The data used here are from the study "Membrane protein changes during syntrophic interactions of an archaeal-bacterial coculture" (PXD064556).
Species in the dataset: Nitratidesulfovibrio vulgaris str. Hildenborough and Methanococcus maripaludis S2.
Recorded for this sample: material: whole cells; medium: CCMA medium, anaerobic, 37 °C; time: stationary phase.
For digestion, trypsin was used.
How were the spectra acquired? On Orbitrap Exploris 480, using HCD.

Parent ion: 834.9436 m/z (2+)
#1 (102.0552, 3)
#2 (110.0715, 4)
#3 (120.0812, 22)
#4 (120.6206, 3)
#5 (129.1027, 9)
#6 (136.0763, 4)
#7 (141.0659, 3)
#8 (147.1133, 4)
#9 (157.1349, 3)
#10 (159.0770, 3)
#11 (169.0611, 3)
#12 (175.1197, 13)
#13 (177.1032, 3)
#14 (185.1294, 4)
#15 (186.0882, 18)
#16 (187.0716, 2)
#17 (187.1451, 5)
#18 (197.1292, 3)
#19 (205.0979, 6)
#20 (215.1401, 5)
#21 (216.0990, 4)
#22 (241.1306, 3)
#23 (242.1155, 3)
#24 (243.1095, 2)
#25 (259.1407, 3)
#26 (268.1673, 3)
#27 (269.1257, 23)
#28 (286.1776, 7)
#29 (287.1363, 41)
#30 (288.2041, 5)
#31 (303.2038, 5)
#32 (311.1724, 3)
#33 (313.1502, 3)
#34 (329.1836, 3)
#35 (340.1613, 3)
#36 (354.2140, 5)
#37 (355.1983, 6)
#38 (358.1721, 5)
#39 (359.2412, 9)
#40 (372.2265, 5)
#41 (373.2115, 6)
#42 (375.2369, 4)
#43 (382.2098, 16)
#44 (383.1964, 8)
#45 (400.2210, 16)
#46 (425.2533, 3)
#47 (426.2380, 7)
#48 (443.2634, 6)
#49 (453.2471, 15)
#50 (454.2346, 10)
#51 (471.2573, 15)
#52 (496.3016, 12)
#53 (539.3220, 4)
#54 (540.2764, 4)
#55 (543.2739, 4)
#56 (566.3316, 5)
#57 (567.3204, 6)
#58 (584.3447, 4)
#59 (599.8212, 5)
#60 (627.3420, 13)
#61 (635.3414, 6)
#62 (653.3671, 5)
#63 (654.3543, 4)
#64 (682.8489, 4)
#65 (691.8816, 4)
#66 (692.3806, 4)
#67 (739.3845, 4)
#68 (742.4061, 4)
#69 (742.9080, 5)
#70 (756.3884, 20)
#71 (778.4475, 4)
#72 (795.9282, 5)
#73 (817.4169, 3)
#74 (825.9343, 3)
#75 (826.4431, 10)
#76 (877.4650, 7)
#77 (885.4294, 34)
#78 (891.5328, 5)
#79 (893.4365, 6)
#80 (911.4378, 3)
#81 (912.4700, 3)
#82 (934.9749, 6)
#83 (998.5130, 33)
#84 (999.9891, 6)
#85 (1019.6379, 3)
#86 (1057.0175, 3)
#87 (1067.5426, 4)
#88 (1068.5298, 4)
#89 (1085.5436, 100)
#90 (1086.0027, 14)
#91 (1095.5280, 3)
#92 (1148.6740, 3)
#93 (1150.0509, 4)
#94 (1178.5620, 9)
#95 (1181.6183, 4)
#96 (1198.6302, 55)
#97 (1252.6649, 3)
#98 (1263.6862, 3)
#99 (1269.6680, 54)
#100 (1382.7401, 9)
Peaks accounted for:
ion	m/z
y1	175.1197
y2	288.2041
y3	359.2412
y4	496.3016
y5	627.3420
y6	756.3884
y7	885.4294
y8	998.5130
y9	1085.5436
y9^2+	543.2739
y10	1198.6302
y10^2+	599.8212
y11	1269.6680
y11^2+	635.3414
y12	1382.7401
y12^2+	691.8816
y13^2+	742.4061
b2	186.0882
b3	287.1363
b4	400.2210
b5	471.2573
b6	584.3447
y9-H2O	1067.5426
b2-NH3	169.0611
b3-H2O	269.1257
b4-H2O	382.2098
b4-NH3	383.1964
b5-H2O	453.2471
b5-NH3	454.2346
b6-H2O	566.3316
b6-NH3	567.3204
b7-H2O	653.3671
b7-NH3	654.3543
a3	259.1407
a4	372.2265
a5	443.2634
p-H2O^2+	825.9343
LA-CO internal	157.1349
LA internal	185.1294
TL-CO internal	187.1451
TL-H2O internal	197.1292
TL internal	215.1401
NT internal	216.0990
TLA-H2O internal	268.1673
TLA internal	286.1776
NTL-H2O internal	311.1724
NTL internal	329.1836
Imm-E	102.0552
Imm-H	110.0715
y12^2+ M+1	692.3806
y13^2+ M+1	742.9080
Ranked matches: {"ANTLALSLEEMHAIR": "secure, 98%"}
Modifications: none | Molecular formula: C71H121N21O23S | Precursor mass error: +3.7 ppm | Share of listed intensity explained: 73% | Backbone bonds with an ion: 13 of 14 | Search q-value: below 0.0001 | Protein: Phosphoribosylformylglycinamidine synthase subunit PurL (purL, Q726B8) | Organism: Nitratidesulfovibrio vulgaris